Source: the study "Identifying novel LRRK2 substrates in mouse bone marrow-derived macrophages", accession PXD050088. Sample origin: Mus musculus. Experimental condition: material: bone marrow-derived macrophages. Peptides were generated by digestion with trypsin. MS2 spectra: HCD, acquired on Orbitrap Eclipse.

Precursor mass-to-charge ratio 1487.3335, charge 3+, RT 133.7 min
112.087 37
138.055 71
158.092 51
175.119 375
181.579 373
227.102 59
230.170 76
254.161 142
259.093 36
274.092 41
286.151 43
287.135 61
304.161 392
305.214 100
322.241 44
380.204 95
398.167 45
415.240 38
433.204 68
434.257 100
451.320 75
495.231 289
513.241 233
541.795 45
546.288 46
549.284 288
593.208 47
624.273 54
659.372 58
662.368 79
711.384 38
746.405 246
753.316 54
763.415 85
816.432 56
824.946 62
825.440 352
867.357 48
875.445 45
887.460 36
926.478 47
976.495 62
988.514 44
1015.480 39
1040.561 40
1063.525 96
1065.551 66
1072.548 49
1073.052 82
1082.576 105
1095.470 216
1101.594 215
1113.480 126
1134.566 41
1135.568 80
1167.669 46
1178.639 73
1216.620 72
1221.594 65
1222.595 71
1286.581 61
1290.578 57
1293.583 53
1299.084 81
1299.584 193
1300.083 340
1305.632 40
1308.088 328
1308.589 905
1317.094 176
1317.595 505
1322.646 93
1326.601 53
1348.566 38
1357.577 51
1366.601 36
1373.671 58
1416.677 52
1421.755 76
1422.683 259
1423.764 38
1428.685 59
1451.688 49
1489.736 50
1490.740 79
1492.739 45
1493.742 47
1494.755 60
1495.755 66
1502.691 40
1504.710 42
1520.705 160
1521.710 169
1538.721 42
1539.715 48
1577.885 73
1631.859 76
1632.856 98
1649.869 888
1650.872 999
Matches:
  [TMTpro]-EDITYRLPELDPRGS[Phospho]DEENLDS[Phospho]ETSASTESLLEER 0.99
Precursor mass error: -0.3 ppm
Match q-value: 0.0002
Protein: Unconventional myosin-IXb (Myo9b, Q9QY06)
Species: Mus musculus
Observed mass: 4458.979 Da
Order taken from the database: L7-E9, L10-D11, P12-L20, D21-S22
Assignments: Imm-R-NH3 112.087, y1-NH3 158.092, y1 175.119, y2-H2O 286.151, y2-NH3 287.135, y2 304.161, intact tag 305.214, y3 433.204, b1 434.257, b6++ 541.795, y4 546.288, b2 549.284, internal PRGS[Phospho]D 593.208, y5 659.372, b3 662.368, b9++ 711.384, y6 746.405, b4 763.415, b11-H2O++ 816.432, b11++ 825.440, y15++ 867.357, y7 875.445, b5 926.478, y8 976.495, y9 1063.525, b6-NH3 1065.551, b16-H3PO4++ 1072.548, b16-H3PO4++ isotope 1073.052, b6 1082.576, y10 1134.566, b7-NH3 1178.639, y11 1221.594, y11 isotope 1222.595, b19-NH3++ 1299.084, b19-NH3++ isotope 1299.584, b19-NH3++ 2nd isotope 1300.083, y12 1322.646, b9 1421.755, y13 1451.688, y14-H3PO4 1520.705, y14-H3PO4 isotope 1521.710, b11-H2O 1631.859, b11-NH3 1632.856, b11 1649.869, b11 isotope 1650.872